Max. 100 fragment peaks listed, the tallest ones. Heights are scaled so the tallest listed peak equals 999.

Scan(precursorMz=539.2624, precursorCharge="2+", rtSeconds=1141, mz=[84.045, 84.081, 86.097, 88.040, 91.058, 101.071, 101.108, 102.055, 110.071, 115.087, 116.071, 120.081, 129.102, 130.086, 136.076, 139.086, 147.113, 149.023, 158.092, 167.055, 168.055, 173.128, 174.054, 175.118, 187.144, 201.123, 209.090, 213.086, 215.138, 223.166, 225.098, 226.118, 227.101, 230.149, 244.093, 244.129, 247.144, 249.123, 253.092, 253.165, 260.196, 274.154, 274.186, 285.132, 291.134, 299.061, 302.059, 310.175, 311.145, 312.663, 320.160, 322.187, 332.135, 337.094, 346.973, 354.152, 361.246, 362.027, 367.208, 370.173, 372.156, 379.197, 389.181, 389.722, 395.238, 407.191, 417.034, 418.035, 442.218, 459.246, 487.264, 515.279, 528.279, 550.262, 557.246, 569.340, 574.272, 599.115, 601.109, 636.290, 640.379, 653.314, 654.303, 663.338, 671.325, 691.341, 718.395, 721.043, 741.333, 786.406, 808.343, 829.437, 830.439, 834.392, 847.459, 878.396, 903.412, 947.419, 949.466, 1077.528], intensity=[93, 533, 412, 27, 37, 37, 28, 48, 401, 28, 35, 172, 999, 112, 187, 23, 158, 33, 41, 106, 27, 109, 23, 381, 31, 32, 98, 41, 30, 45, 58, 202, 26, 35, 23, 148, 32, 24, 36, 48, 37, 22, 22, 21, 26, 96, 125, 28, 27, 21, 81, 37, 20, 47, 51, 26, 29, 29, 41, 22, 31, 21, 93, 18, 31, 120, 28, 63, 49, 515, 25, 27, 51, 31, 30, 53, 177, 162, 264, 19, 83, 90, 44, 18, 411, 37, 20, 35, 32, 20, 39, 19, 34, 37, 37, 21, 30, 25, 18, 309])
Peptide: DKYPN[Deamidated]HFR (0.99)
Molecular formula: C49H68N14O14 | Monoisotopic mass: 1076.5039 Da | Intensity explained: 41% | Cleavages seen: 6 of 7 | Species: Schistosoma mansoni | Observed mass: 1076.510 Da
Peak annotations: 175.118 y1 | 322.187 y2 | 459.246 y3 | 574.272 y4 | 671.325 y5 | 834.392 y6 | 244.129 b2 | 407.191 b3 | 158.092 y1-NH3 | 442.218 y3-NH3 | 557.246 y4-NH3 | 654.303 y5-NH3 | 226.118 b2-H2O | 227.101 b2-NH3 | 389.181 b3-H2O | 88.040 a1 | 379.197 a3 | 84.081 imm. K-NH3 | 101.108 imm. K | 110.071 imm. H | 120.081 imm. F | 136.076 imm. Y

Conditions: This sample is of Schistosoma mansoni origin. Recorded for this sample: material: male head; time: adult, 45 days after mouse infection; sex: male. Enzymatic digestion was performed using trypsin.